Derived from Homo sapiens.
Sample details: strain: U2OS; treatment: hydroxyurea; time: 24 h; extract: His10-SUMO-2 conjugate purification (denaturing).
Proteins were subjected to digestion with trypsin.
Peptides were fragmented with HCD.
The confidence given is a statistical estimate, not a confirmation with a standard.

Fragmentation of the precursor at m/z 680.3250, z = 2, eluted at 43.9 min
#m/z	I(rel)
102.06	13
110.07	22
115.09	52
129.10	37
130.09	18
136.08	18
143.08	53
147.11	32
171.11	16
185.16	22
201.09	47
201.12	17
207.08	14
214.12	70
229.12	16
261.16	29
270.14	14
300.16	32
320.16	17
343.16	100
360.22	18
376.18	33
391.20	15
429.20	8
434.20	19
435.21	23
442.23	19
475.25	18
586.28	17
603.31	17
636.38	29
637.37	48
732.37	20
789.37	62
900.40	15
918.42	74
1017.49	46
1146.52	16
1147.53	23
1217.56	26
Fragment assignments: 102.06 [immonium E], 115.09 [a1], 129.10 [y1-H2O], 130.09 [y1-NH3], 143.08 [b1], 147.11 [y1], 201.09 [int. AE], 201.12 [int. EV-CO], 214.12 [b2], 229.12 [int. EV], 261.16 [y2], 300.16 [int. AEV], 343.16 [b3], 376.18 [y3], 429.20 [int. AEVE], 442.23 [b4], 475.25 [y4], 586.28 [y5-NH3], 603.31 [y5], 789.37 [y7], 900.40 [y8-H2O], 918.42 [y8], 1017.49 [y9], 1217.56 [y11]
Top candidate: [Carbamyl]-VAEVEGEQVDNK
Confidence: high
Mods: carbamylation on the N-terminus | Monoisotopic mass: 1358.6314 Da | Matched intensity: 72% | Bond coverage: 10 of 11 | Protein match: Mitochondrial proton/calcium exchanger protein (LETM1, O95202) | Measured neutral mass: 1358.635 Da | Residues whose order the peaks leave open: G6-E7